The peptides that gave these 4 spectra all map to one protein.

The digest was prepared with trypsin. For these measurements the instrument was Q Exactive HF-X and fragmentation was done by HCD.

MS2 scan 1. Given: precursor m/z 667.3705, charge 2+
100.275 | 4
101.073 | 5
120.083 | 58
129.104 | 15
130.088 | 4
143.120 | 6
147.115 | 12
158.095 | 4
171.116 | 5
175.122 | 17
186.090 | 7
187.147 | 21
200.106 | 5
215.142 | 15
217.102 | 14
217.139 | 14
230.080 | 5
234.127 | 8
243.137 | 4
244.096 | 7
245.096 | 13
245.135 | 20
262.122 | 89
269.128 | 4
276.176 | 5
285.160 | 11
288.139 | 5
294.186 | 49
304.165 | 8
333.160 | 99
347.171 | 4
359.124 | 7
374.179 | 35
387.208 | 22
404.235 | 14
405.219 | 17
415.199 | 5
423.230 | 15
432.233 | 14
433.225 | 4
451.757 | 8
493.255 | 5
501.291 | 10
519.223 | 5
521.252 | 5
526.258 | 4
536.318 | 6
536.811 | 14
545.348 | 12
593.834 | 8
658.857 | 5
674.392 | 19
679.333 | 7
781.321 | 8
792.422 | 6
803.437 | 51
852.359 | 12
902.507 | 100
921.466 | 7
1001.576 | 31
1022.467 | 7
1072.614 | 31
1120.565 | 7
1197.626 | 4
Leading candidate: FNAVVEEIKER (prob. 99%)
Fragment ions: y1 +R 175.122 | y2 +E 304.165 | y4 +IK 545.348 | y5 +E 674.392 | y6 +E 803.437 | y7 +V 902.507 | y7^2 451.757 | y8 +V 1001.576 | y8^2 501.291 | y9 +A 1072.614 | y9^2 536.811 | y10^2 +N 593.834 | b2 +FN 262.122 | b3 +A 333.160 | b4 +V 432.233 | y1-NH3 158.095 | b2-NH3 245.096 | a2 234.127 | a4 404.235 | parent-NH3^2 658.857 | internal-AV-CO 143.120 | internal-AV 171.116 | internal-NA 186.090 | internal-EI-CO 215.142 | internal-EI 243.137 | internal-NAV 285.160 | imm F 120.083

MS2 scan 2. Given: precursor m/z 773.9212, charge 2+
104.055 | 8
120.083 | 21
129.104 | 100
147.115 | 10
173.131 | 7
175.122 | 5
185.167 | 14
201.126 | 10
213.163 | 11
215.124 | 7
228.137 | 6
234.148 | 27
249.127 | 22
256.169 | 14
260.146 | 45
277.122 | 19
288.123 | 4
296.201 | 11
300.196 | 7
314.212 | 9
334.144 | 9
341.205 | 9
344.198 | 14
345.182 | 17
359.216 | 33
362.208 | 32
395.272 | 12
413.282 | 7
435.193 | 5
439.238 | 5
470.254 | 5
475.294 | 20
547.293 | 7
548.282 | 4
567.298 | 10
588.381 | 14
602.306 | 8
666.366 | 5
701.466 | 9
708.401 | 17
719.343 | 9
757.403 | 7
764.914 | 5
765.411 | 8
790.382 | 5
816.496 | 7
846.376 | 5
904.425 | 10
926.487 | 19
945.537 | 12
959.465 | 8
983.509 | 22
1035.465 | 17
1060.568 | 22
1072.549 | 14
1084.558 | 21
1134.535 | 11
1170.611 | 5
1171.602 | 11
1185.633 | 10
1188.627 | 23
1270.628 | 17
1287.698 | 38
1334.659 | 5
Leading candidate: MKVQDEDILIQSK (prob. 99%)
Fragment ions: y1 +K 147.115 | y2 +S 234.148 | y3 +Q 362.208 | y4 +I 475.294 | y5 +L 588.381 | y6 +I 701.466 | y7 +D 816.496 | y8 +E 945.537 | y9 +D 1060.568 | y10 +Q 1188.627 | y11 +V 1287.698 | y12^2 +K 708.401 | b2 +MK 260.146 | b3 +V 359.216 | b5 +QD 602.306 | b7 +ED 846.376 | b8 +I 959.465 | b9 +L 1072.549 | b10 +I 1185.633 | y1-H2O 129.104 | y3-H2O 344.198 | y3-NH3 345.182 | y10-H2O 1170.611 | y10-NH3 1171.602 | b3-H2O 341.205 | b4-NH3 470.254 | parent-H2O^2 764.914 | parent-NH3^2 765.411 | internal-VQ 228.137 | imm M 104.055
Likely co-fragmented peptide: FEGETGPYVQYTR/2 at m/z 773.87, with y1 175.122 | b2 277.122 | b3 334.144 | y3 439.238 | y4 567.298 | y5 666.366 | y7 926.487 | y8 983.509 | y9 1084.558 | y11 1270.628

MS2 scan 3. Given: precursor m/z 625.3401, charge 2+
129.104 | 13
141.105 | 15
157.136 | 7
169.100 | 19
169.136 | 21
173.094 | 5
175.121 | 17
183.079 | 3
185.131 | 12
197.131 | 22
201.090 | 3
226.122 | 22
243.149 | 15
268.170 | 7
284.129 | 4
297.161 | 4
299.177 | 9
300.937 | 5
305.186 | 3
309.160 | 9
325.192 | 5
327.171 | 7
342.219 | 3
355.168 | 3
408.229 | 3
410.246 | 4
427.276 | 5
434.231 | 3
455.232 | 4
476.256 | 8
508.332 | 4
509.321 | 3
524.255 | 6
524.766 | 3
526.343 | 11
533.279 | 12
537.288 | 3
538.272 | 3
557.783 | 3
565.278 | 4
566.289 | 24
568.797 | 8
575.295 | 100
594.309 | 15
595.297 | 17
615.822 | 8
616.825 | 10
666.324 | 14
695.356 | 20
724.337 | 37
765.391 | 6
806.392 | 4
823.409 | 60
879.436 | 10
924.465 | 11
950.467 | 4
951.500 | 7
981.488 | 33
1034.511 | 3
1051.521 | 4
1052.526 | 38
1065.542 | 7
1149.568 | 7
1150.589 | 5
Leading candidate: LANKVEAYADR (prob. 99%)
Fragment ions: y1 +R 175.121 | y4 +YAD 524.255 | y5 +A 595.297 | y6 +E 724.337 | y7 +V 823.409 | y8 +K 951.500 | y8^2 476.256 | y9 +N 1065.542 | y9^2 533.279 | y10^2 +A 568.797 | b2 +LA 185.131 | b3 +N 299.177 | b4 +K 427.276 | b5 +V 526.343 | y9-NH3^2 524.766 | b4-NH3 410.246 | b5-H2O 508.332 | b5-NH3 509.321 | a2 157.136 | parent-NH3^2 616.825 | internal-NKV 342.219
Likely co-fragmented peptide: EATANVTMEASK/2 at m/z 626.30, with b2 201.090 | y3 305.186 | y4 434.231 | y5 565.278 | y6 666.324 | y7 765.391 | y8 879.436 | y10 1051.521

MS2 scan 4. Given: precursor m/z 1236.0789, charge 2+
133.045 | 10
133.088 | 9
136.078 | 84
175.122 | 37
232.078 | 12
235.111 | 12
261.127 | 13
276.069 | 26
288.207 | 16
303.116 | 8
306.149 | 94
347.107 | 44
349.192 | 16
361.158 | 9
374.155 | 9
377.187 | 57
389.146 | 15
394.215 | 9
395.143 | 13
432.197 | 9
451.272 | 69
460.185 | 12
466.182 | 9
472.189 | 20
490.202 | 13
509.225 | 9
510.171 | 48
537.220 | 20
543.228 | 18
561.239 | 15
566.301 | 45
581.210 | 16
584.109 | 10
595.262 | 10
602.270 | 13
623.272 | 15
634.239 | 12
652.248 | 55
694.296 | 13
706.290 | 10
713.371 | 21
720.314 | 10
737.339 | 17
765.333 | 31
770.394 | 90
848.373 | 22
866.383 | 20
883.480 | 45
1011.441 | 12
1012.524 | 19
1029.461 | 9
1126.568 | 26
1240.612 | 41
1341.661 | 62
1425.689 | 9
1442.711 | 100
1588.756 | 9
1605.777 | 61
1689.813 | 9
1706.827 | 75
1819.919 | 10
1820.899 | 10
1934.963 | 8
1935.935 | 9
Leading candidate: AAYAC(+57.02)DITYTTNNELGFDYLR (prob. 99%)
Fragment ions: y1 +R 175.122 | y2 +L 288.207 | y3 +Y 451.272 | y4 +D 566.301 | y5 +F 713.371 | y6 +G 770.394 | y7 +L 883.480 | y8 +E 1012.524 | y9 +N 1126.568 | y10 +N 1240.612 | y11 +T 1341.661 | y12 +T 1442.711 | y13 +Y 1605.777 | y14 +T 1706.827 | y15 +I 1819.919 | b3 +AAY 306.149 | b4 +A 377.187 | b5 +C(+57.02) 537.220 | b6 +D 652.248 | b7 +I 765.333 | b8 +T 866.383 | y12-NH3 1425.689 | y13-NH3 1588.756 | y14-NH3 1689.813 | b6-H2O 634.239 | b8-H2O 848.373 | b9-H2O 1011.441 | a4 349.192 | a5 509.225 | a7 737.339 | internal-AC(+57.02) 232.078 | internal-AY 235.111 | internal-C(+57.02)D 276.069 | internal-AC(+57.02)D 347.107 | internal-YAC(+57.02) 395.143 | internal-AYAC(+57.02) 466.182 | internal-C(+57.02)DIT 490.202 | internal-YAC(+57.02)D 510.171 | imm C(cam) 133.045 | imm Y 136.078

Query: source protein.
Protein translocase subunit SecA (secA, A0A2R7ZY25, Carnobacterium divergens).

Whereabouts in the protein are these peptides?
LANKVEAYADR (22-32), AAYACDITYTTNNELGFDYLR (166-186), FNAVVEEIKER (415-425), MKVQDEDILIQSK (561-573).

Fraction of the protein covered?
The sequence coverage is 56 of 842 residues, equal to 7%.